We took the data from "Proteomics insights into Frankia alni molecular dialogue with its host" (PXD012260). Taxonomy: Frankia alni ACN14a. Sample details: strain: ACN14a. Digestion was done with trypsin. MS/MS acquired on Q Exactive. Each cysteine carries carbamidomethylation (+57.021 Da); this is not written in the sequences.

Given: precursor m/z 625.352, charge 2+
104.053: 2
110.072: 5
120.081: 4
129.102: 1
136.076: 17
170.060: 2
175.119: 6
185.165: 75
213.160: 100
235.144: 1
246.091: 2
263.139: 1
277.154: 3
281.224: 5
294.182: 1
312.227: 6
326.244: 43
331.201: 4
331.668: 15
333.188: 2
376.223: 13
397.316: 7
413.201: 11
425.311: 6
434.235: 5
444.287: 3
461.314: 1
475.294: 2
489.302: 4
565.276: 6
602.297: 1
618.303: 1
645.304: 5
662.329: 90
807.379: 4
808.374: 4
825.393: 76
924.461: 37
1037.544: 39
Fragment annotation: y1 +R = 175.119 | y3 +TG = 333.188 | y4 +T = 434.235 | y5 +M = 565.276 | y6 +P = 662.329 | y6(2+) = 331.668 | y7 +Y = 825.393 | y7(2+) = 413.201 | y8 +V = 924.461 | y9 +L = 1037.544 | b2 +LV = 213.160 | b3 +L = 326.244 | b4 +V = 425.311 | y6-NH3 = 645.304 | y7-H2O = 807.379 | a2 = 185.165 | a4 = 397.316 | int VY-CO = 235.144 | int VY = 263.139 | int VLV = 312.227 | int LVY = 376.223 | int VLVY = 475.294 | imm M = 104.053 | imm Y = 136.076
Ranked matches: {"LVLVYPMTTGR": "99%"}
Elemental formula: C57H96N14O15S
Share of listed intensity explained: 93%
Stretches of unproven order: L1-V2, T9-G10